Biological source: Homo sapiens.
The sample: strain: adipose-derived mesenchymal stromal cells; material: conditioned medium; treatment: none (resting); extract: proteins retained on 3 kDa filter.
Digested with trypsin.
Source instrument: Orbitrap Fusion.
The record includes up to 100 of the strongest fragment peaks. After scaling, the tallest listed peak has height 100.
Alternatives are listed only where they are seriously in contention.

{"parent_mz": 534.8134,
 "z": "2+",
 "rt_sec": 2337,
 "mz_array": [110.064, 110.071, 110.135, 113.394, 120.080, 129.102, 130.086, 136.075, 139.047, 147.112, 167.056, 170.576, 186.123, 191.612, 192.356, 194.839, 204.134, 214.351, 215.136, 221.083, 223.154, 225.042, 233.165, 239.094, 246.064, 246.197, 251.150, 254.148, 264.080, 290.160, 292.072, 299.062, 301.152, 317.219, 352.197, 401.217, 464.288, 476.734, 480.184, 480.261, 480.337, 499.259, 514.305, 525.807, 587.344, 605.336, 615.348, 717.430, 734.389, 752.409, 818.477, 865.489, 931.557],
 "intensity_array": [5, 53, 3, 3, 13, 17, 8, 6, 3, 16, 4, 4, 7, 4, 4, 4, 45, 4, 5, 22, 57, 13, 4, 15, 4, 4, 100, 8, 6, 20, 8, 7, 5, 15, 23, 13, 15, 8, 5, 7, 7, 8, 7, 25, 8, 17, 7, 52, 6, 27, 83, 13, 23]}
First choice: HLTPGVFIGK [confident, 99%]
Mods: none
Chemical formula: C51H81N13O12
Theoretical neutral mass: 1067.6128 Da
Mass error: -0.5 ppm
Explained intensity: 76%
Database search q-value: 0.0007
Source protein: Periostin (POSTN, Q15063)
Residues: 566-575
Species: Homo sapiens
Neutral mass: 1067.612 Da
Fragment ions: 110.071 Imm-H, 120.080 Imm-F, 129.102 y(1)-H2O, 130.086 y(1)-NH3, 147.112 y(1), 186.123 y(2)-H2O, 204.134 y(2), 215.136 int(LT), 223.154 a(2), 251.150 b(2), 254.148 int(PGV), 317.219 y(3), 352.197 b(3), 401.217 int(PGVF), 464.288 y(4), 514.305 int(PGVFI), 525.807 parent-H2O²⁺, 605.336 b(6), 717.430 y(7), 734.389 b(7)-H2O, 752.409 b(7), 818.477 y(8), 865.489 b(8), 931.557 y(9)